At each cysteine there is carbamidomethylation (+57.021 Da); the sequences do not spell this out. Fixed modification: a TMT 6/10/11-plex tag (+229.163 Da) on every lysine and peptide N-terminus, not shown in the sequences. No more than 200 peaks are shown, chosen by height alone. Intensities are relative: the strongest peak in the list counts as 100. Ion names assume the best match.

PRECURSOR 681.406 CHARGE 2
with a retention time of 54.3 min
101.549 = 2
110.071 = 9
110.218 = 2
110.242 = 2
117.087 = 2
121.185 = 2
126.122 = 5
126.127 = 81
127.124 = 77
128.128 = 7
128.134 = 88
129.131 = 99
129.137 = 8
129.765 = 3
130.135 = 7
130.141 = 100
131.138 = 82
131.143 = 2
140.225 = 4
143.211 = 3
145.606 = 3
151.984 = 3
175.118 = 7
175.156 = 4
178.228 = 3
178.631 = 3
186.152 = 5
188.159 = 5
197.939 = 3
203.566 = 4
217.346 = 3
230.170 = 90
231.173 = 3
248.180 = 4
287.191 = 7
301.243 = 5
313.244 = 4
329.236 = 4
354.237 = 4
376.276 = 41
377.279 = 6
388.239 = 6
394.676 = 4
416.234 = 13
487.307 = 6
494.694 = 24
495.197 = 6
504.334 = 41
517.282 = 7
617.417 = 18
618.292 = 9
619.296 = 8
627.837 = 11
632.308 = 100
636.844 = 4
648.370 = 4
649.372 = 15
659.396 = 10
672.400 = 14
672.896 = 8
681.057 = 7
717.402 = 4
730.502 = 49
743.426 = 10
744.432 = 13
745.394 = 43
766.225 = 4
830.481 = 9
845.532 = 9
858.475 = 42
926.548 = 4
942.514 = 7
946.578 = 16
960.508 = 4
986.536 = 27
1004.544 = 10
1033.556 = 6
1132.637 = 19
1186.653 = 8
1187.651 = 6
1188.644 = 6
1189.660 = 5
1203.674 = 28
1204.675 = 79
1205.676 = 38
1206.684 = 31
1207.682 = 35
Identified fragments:
m/z 376.276: y1 +K
m/z 504.334: y2 +Q
m/z 617.417: y3 +I
m/z 730.502: y4 +L
m/z 845.532: y5 +D
m/z 946.578: y6 +T
m/z 287.191: b1 +G
m/z 416.234: b2 +E
m/z 517.282: b3 +T
m/z 632.308: b4 +D
m/z 745.394: b5 +L
m/z 858.475: b6 +I
m/z 986.536: b7 +Q
m/z 487.307: y2-NH3
m/z 388.239: a2
m/z 717.402: a5
m/z 830.481: a6
m/z 672.400: precursor-H2O²⁺
m/z 230.170: whole tag
m/z 126.122: reporter
m/z 126.127: reporter
m/z 127.124: reporter
m/z 128.128: reporter
m/z 128.134: reporter
m/z 129.131: reporter
m/z 129.137: reporter
m/z 130.135: reporter
m/z 130.141: reporter
m/z 131.138: reporter
m/z 131.143: reporter
m/z 231.173: whole tag isotope
m/z 377.279: y1 isotope
m/z 672.896: precursor-H2O²⁺ isotope
Leading candidate: GETDLIQK
Confidence in the match: 99%
Mods: only the fixed ones | Chemical formula: C54[13C]8H106N12[15N]2O19 | Calculated monoisotopic mass: 1360.7968 Da | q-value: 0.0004 | Protein: PROP1-like PPR domain-containing protein (LRPPRC, A0ABI7XU63) | Residues: 879-886 | Order not fixed by the main ion series: none

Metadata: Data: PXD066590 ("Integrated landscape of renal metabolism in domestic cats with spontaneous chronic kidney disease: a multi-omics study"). Species sampled: Felis catus. Recorded for this sample: material: kidney cortex. Cleaved with trypsin. The data come from Orbitrap Fusion Lumos.